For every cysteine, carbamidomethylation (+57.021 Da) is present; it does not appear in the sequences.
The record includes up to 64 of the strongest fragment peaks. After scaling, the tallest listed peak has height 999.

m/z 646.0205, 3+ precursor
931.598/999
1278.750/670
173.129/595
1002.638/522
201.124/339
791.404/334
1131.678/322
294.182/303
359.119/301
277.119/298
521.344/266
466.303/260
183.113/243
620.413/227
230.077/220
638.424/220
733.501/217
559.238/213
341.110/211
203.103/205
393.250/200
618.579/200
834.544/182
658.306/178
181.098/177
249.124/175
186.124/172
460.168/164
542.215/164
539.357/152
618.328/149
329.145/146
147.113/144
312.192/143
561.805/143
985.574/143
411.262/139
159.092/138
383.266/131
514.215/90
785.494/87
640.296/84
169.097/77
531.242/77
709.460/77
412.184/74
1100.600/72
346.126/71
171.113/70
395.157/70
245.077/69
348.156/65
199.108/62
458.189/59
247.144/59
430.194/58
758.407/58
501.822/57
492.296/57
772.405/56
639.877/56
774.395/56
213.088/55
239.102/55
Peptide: VTEDNVFEAPTLVKVFK
Reliability: almost certain, 99%
Molecular formula: C90H142N20O27; Precursor error: +2.2 ppm; Bond coverage: 13 of 16; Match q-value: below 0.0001; Protein match: CD166 antigen (Alcam, Q61490); Measured neutral mass: 1935.040 Da
Fragment annotation:
m/z 147.113: y1
m/z 169.097: AP internal
m/z 171.113: PT-28 internal
m/z 173.129: a2
m/z 181.098: PT-18 internal
m/z 183.113: b2-18
m/z 199.108: PT internal
m/z 201.124: b2
m/z 230.077: DN internal
m/z 245.077: ED internal
m/z 247.144: VF internal
m/z 249.124: FE-28 internal
m/z 277.119: FE internal
m/z 294.182: y2
m/z 312.192: PTL internal
m/z 329.145: DNV internal
m/z 341.110: EDN-18 internal
m/z 346.126: TED internal
m/z 348.156: FEA internal
m/z 359.119: EDN internal
m/z 393.250: y3
m/z 411.262: PTLV internal
m/z 458.189: EDNV internal
m/z 460.168: TEDN internal
m/z 466.303: y8^2+
m/z 501.822: y9^2+
m/z 521.344: y4
m/z 531.242: a5
m/z 539.357: PTLVK internal
m/z 542.215: b5-17
m/z 559.238: b5
m/z 620.413: y5
m/z 638.424: PTLVKV internal
m/z 639.877: y11^2+
m/z 640.296: b6-18
m/z 658.306: b6
m/z 733.501: y6
m/z 772.405: b14^2+
m/z 834.544: y7
m/z 931.598: y8
m/z 1002.638: y9
m/z 1131.678: y10
m/z 1278.750: y11

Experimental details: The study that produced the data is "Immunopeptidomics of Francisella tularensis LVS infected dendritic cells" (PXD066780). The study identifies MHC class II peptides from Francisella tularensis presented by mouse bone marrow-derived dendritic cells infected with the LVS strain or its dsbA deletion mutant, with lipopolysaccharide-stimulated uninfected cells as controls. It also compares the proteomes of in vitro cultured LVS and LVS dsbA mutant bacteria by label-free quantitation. Enzyme field: none; sample not digested. The measurements were made on Q Exactive.